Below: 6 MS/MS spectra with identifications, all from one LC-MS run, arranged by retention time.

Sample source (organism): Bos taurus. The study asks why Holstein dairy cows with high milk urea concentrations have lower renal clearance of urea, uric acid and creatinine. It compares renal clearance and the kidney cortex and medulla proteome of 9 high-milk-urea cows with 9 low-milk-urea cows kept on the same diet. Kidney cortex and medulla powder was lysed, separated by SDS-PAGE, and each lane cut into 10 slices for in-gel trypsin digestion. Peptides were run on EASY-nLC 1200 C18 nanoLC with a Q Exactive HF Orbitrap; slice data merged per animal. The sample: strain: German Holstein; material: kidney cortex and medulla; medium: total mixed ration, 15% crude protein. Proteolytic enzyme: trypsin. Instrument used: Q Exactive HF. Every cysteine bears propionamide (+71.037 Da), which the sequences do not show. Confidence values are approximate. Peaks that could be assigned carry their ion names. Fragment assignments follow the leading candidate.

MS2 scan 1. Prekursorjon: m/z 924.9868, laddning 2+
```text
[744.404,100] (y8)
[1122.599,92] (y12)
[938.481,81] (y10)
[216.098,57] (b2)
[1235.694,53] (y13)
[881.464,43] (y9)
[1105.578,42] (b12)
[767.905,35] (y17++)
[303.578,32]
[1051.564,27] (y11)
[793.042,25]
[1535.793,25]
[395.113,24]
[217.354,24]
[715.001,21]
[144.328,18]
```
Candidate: TNVNGGAIALGHPLAGSGSR
Probability correct: 0.90
Other possibilities: none found
Matched intensity: 76%; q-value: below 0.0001; Protein: 3-ketoacyl-CoA thiolase, mitochondrial (ACAA2, Q3T0R7); Organism: Bos taurus

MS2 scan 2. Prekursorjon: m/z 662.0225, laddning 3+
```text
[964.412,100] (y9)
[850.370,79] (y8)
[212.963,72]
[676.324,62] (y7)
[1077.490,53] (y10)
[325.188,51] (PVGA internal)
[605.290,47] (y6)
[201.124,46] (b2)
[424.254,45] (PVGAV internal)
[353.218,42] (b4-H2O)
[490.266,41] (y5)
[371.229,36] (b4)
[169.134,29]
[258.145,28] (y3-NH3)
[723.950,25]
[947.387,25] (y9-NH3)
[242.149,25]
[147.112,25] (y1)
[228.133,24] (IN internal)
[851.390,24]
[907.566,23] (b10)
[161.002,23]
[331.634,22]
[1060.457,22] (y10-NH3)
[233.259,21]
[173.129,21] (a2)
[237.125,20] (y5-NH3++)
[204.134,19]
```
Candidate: ISLGLPVGAVINCADNTGAK
Probability correct: 0.90
Other possibilities: none found
Matched intensity: 75%; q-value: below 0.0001; Protein: Large ribosomal subunit protein uL14 (RPL23, Q3T057); Organism: Bos taurus

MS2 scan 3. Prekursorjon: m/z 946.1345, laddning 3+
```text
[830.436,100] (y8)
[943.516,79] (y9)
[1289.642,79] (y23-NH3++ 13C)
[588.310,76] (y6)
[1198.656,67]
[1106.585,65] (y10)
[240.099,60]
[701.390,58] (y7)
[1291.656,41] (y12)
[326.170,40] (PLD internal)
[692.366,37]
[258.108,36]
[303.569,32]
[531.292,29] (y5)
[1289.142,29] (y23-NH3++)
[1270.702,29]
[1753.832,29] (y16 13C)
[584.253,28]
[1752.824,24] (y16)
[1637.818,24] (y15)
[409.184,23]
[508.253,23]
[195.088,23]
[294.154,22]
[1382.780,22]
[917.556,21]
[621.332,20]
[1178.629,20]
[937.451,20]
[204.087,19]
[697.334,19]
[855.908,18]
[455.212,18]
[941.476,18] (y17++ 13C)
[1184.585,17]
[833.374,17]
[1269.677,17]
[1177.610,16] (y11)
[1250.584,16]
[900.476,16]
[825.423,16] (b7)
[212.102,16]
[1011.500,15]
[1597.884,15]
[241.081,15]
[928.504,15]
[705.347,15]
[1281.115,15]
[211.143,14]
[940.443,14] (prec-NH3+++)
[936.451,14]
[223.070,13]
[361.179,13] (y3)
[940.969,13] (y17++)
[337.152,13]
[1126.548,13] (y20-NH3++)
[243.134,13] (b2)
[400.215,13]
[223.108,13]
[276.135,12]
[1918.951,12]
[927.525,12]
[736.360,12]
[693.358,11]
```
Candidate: EIPLDKEMQDAFQNAYLELGGLGER
Probability correct: 0.99
Other possibilities: none found
Matched intensity: 47%; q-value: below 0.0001; Protein: Sodium/potassium-transporting ATPase subunit alpha-2 (ATP1A2, A2VDL6); Organism: Bos taurus

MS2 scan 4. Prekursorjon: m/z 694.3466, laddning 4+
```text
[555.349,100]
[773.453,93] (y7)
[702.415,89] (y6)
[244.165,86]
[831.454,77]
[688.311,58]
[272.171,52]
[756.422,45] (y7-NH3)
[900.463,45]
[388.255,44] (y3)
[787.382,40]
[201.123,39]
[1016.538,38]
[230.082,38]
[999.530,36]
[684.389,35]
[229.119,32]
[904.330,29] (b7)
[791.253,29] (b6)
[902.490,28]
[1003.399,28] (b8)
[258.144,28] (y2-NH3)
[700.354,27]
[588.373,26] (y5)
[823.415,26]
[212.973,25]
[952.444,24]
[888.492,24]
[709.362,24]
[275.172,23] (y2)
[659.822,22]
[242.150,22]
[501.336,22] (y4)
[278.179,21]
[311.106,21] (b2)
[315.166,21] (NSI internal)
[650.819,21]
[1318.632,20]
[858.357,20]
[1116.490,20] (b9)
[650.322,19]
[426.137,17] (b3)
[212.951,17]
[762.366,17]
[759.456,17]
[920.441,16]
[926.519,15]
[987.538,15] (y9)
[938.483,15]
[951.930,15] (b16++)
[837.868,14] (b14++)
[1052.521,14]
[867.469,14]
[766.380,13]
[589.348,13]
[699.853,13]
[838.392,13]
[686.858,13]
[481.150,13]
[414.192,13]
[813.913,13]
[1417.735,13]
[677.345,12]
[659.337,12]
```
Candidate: YM(+15.99)DSYDIVLVKDESLDVANSILQK
Probability correct: 0.90
Other possibilities: none found
Matched intensity: 31%; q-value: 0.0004

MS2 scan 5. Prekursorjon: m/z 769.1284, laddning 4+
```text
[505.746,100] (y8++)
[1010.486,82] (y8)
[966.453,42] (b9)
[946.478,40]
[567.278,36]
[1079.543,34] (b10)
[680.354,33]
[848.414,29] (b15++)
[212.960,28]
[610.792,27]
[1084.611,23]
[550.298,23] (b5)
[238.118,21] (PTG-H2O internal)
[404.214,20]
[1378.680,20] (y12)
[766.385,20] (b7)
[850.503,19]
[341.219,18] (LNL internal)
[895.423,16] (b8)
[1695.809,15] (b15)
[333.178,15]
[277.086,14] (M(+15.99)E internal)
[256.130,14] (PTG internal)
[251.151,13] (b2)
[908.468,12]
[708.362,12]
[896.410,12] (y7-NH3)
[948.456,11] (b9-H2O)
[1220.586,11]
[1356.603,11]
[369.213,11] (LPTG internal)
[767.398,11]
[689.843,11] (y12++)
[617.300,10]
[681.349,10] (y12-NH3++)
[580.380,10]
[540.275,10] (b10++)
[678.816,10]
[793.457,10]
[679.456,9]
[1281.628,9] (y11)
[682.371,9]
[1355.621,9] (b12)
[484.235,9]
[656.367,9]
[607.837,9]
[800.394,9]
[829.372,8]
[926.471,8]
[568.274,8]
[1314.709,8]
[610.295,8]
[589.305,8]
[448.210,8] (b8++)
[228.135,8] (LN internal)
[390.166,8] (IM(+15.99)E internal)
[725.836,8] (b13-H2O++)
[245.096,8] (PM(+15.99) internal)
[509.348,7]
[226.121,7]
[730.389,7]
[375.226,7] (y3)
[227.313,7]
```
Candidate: HLEGLSEEAIM(+15.99)ELNLPTGIPM(+15.99)VYELDK
Probability correct: 0.90
Other possibilities: none found
Matched intensity: 56%; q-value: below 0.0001; Protein: Phosphoglycerate mutase 1 (PGAM1, Q3SZ62); Organism: Bos taurus

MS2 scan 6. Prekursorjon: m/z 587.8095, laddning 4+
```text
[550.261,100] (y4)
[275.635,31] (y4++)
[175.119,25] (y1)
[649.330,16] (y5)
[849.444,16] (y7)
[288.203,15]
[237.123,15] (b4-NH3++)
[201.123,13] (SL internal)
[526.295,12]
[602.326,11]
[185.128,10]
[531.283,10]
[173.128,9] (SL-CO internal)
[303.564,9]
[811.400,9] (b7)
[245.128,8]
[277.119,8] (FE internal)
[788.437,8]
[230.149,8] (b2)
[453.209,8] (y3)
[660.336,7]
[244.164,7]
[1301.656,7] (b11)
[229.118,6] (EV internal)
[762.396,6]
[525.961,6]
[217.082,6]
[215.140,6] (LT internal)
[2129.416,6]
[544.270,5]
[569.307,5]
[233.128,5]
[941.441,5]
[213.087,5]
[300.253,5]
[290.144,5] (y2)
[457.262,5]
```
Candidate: TKYPGTYLTFEVVSLVPYDR
Probability correct: 0.90
Other possibilities: none found
Matched intensity: 64%; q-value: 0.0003; Protein: Xaa-Pro aminopeptidase 2 (XPNPEP2, E1B735); Organism: Bos taurus